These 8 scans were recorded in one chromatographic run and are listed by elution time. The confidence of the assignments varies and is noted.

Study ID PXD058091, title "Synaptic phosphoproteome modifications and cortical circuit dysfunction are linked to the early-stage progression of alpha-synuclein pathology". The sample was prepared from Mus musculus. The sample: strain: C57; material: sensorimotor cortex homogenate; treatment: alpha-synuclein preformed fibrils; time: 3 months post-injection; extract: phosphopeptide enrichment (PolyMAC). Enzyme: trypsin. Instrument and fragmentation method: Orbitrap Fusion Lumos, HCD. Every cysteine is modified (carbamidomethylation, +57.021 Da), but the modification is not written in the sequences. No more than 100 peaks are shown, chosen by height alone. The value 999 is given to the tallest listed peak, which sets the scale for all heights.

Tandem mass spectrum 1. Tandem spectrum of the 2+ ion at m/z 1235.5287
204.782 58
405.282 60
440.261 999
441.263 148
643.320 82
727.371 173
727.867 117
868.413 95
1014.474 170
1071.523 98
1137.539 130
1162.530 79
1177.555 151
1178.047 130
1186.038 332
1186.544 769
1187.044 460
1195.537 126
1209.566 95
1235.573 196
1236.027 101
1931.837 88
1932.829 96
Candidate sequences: {"GADYTEPDS(+79.97)PREPPGGAHDPAPR picked at isotope +1": 0.55}
Peak identities:
- 440.26: y4
- 441.26: y4 M+1
- 727.37: y14^2
- 727.87: y14^2 M+1
- 1071.52: y11
- 1186.04: p-H3PO4^2
- 1186.54: p-H3PO4^2 M+1
- 1187.04: p-H3PO4^2 M+2
- 1931.84: b19-H3PO4
- 1932.83: b19-H3PO4 M+1

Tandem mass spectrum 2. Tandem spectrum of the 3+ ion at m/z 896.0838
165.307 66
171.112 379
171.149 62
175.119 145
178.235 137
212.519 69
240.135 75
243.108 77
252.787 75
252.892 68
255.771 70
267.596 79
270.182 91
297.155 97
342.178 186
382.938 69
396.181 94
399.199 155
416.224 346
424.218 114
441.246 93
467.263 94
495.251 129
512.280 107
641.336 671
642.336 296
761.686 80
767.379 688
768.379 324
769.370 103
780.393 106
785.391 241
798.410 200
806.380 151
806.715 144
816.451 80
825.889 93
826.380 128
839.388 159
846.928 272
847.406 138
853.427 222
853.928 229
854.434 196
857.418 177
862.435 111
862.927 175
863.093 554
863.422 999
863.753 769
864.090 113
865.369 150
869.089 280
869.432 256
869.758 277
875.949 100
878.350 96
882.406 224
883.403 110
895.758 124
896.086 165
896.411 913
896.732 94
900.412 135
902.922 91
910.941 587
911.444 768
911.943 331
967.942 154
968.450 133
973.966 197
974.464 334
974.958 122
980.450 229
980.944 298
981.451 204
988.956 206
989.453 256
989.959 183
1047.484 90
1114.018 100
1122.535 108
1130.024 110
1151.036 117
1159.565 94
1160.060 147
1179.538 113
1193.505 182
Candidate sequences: {"AVVGNAVPCGARPGGARDN(+0.98)GS(+79.97)PQPGSR picked at isotope +1": 0.90}
Bonds covered: 9 of 26
Protein's organism: Mus musculus
Order taken from the database: A1-V2, G4-N5, V7-D18, G20-S21, P22-Q23, P24-S26
Peak identities:
- 171.11: b2
- 175.12: y1
- 243.11: int GNA
- 270.18: b3
- 342.18: int VGNA
- 399.20: y4-NH3
- 416.22: y4
- 424.22: b5-NH3
- 441.25: b5
- 495.25: b6-NH3
- 512.28: b6
- 641.34: y6
- 642.34: y6 M+1
- 767.38: y8-H3PO4
- 768.38: y8-H3PO4 M+1
- 853.43: b18^2
- 853.93: b18^2 M+1
- 854.43: b18^2 M+2
- 863.09: p-H3PO4^3
- 863.42: p-H3PO4^3 M+1
- 863.75: p-H3PO4^3 M+2
- 864.09: p-H3PO4^3 M+3
- 882.41: y9-H3PO4
- 883.40: y9-H3PO4 M+1
- 910.94: b19^2
- 911.44: b19^2 M+1
- 911.94: b19^2 M+2
- 973.97: b21-H3PO4^2
- 974.46: b21-H3PO4^2 M+1
- 974.96: b21-H3PO4^2 M+2
- 988.96: y20-H3PO4^2
- 989.45: y20-H3PO4^2 M+1
- 989.96: y20-H3PO4^2 M+2

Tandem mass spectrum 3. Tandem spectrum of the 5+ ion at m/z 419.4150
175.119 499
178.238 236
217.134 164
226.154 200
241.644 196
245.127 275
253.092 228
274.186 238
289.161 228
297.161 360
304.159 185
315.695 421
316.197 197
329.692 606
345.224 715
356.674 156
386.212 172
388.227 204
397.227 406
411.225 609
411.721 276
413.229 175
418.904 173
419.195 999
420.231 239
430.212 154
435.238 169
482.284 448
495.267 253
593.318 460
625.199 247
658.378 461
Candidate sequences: {"PIRPGHYPASS(+79.97)PTAVHAVR": 0.40, "PIRPGHYPASSPT(+79.97)AVHAVR": 0.35, "PIRPGHYPAS(+79.97)SPTAVHAVR": 0.15}
Too few site-determining ions to place the modification firmly.
Peak identities under the best match:
- 175.12: y1
- 241.64: y4^2
- 274.19: y2
- 329.69: b6^2
- 345.22: y3
- 411.23: b7^2
- 482.28: y4
- 495.27: b9^2
- 658.38: b6

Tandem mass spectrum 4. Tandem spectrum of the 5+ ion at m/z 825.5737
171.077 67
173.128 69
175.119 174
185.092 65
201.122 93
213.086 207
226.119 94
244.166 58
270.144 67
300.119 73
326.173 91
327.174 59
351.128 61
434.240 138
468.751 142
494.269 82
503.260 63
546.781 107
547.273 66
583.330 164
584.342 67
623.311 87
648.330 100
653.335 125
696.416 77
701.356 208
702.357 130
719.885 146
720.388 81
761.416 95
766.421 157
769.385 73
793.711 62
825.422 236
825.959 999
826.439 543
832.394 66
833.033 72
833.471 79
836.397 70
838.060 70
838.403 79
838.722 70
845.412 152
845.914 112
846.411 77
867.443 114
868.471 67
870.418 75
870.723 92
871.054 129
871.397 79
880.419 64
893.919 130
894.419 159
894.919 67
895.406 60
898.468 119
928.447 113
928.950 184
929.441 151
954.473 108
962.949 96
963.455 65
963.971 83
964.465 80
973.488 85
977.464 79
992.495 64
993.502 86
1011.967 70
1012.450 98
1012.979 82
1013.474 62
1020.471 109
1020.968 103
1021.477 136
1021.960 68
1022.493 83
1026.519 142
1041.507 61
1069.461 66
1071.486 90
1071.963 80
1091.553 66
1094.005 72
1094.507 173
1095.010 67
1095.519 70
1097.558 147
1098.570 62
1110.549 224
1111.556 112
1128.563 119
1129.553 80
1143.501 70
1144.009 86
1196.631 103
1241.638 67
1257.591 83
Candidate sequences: {"RPPSQSLTSSSLSSPDIFDS(+79.97)PS(+79.97)PEEDKEEHISLAHR picked at isotope +1": 0.85, "RPPSQSLTSSSLSS(+79.97)PDIFDSPS(+79.97)PEEDKEEHISLAHR picked at isotope +1": 0.10}
Too few site-determining ions to place the modification firmly.
Bonds covered: 11 of 35
Protein's organism: Mus musculus
Order taken from the database: R1-S6, S13-S22, P23-K27, S32-H35
Peak identities under the best match:
- 175.12: y1
- 300.12: int SPD
- 326.17: int PDI
- 434.24: b8^2
- 468.75: b9-H2O^2
- 583.33: y5
- 653.34: b6
- 696.42: y6
- 766.42: b7
- 833.47: y7
- 836.40: y14-H2O^2
- 845.41: y14^2
- 845.91: y14^2 M+1
- 846.41: y14^2 M+2
- 928.45: y16-H3PO4^2
- 928.95: y16-H3PO4^2 M+1
- 1069.46: y18-H3PO4^2
- 1091.55: y9
- 1110.55: b11-H2O
- 1111.56: b11-H2O M+1
- 1128.56: b11
- 1241.64: b12

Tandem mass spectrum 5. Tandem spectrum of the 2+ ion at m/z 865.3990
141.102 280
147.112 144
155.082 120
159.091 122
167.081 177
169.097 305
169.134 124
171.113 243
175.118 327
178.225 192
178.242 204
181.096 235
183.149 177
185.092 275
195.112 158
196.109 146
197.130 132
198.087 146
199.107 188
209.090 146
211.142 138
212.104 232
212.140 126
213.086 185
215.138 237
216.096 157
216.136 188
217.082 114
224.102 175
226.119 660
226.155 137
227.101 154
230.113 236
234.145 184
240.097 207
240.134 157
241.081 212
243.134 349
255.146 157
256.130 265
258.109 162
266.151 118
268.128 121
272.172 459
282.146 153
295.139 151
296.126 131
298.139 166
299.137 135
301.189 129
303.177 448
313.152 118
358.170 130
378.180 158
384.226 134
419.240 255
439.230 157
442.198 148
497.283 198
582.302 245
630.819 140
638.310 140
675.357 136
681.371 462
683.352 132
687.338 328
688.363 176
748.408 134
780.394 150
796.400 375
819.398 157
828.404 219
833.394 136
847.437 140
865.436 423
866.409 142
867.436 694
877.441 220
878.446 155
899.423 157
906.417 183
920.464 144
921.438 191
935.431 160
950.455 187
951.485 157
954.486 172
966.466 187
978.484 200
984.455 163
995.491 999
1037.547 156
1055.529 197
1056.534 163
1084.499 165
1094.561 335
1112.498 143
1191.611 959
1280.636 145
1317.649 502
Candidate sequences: {"NSLGS(+79.97)PVQADVYFPR": 0.99}
Precursor mass error: -2.2 ppm
Bonds covered: 10 of 14
Order taken from the database: N1-S5
Peak identities:
- 175.12: y1
- 255.15: y2-NH3
- 272.17: y2
- 298.14: b3-NH3
- 419.24: y3
- 582.30: y4
- 630.82: y11-H3PO4^2
- 681.37: y5
- 796.40: y6
- 867.44: y7
- 995.49: y8
- 1094.56: y9
- 1191.61: y10
- 1317.65: y12-H3PO4

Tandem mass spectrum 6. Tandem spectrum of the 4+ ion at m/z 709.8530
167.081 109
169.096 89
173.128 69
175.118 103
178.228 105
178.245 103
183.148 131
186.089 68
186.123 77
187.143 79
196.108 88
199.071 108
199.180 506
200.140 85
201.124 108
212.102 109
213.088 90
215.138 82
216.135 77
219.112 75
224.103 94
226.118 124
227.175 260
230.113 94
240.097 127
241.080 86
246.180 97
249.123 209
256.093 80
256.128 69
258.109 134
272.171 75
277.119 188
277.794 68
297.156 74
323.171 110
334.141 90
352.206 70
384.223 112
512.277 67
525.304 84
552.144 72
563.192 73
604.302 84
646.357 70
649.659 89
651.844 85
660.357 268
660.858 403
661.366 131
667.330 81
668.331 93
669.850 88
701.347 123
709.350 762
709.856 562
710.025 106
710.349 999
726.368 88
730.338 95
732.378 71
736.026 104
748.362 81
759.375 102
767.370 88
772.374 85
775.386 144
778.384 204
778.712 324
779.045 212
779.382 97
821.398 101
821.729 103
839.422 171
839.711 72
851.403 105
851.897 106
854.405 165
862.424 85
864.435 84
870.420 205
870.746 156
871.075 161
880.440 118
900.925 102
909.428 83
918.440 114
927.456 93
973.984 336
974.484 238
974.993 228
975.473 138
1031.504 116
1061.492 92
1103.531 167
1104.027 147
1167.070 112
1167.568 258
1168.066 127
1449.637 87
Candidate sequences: {"LLFEGAGSN(+0.98)PGDKTLEDRFFEHEVK": 0.60}
Peak identities:
- 186.09: int GAG
- 199.18: a2
- 227.18: b2
- 240.10: int EGA-H2O
- 246.18: y2
- 258.11: int EGA
- 334.14: int FEG
- 512.28: y4
- 649.66: y16^3
- 668.33: y10^2
- 709.86: p^4
- 736.03: y19^3
- 775.39: b8
- 778.71: y21^3
- 779.05: y21^3 M+1
- 779.38: y21^3 M+2
- 821.40: b22^3
- 821.73: b22^3 M+1
- 839.42: y13^2
- 918.44: y7-NH3
- 973.98: y16^2
- 974.48: y16^2 M+1
- 974.99: y16^2 M+2
- 1031.50: y17^2
- 1103.53: y19^2
- 1104.03: y19^2 M+1
- 1167.57: y21^2
- 1168.07: y21^2 M+1

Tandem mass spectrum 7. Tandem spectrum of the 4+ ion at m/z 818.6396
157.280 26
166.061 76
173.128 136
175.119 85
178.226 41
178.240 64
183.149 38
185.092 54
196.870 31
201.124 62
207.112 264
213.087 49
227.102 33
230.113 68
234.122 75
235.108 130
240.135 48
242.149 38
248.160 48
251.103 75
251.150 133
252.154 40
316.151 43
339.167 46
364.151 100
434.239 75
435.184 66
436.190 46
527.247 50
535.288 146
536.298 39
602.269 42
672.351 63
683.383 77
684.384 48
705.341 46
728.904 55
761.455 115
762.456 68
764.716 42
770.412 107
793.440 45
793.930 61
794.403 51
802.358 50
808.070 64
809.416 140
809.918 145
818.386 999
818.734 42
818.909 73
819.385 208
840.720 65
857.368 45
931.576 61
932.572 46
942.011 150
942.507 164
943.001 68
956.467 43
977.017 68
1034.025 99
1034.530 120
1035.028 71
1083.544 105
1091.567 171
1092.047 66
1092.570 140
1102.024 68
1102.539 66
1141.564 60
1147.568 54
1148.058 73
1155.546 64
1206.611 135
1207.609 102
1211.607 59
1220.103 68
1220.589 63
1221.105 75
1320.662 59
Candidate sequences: {"AYEAVSIEQDDS(+79.97)PSLELGRDHSFIATIAR picked at isotope +1": 0.85}
Bonds covered: 6 of 28
Protein's organism: Mus musculus
Order taken from the database: A1-Y2, V5-S12, P13-E16, L17-A28
Peak identities:
- 175.12: y1
- 207.11: a2
- 235.11: b2
- 364.15: b3
- 435.18: b4
- 728.90: y13^2
- 818.39: p^4
- 942.01: y17^2
- 942.51: y17^2 M+1
- 943.00: y17^2 M+2
- 1034.03: y19-H3PO4^2
- 1034.53: y19-H3PO4^2 M+1
- 1035.03: y19-H3PO4^2 M+2
- 1220.10: y22-H3PO4^2

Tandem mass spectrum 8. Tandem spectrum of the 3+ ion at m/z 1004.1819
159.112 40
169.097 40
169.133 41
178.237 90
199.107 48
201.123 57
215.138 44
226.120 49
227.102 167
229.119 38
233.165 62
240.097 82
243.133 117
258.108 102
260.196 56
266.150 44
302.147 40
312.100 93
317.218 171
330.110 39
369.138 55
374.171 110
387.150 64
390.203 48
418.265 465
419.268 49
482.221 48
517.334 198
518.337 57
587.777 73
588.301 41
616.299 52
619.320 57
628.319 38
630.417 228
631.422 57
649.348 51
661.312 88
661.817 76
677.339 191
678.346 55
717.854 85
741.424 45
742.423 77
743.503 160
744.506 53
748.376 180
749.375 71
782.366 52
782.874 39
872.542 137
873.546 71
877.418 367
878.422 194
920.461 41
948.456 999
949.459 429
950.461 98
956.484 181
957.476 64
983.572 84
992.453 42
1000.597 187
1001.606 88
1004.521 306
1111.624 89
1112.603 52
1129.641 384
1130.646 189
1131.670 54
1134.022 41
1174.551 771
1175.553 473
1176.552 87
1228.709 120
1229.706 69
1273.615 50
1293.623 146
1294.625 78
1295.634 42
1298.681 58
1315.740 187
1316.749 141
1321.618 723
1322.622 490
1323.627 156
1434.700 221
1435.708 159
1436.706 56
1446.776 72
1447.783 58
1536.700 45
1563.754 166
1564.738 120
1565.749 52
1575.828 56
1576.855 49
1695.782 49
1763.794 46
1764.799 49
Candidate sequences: unknown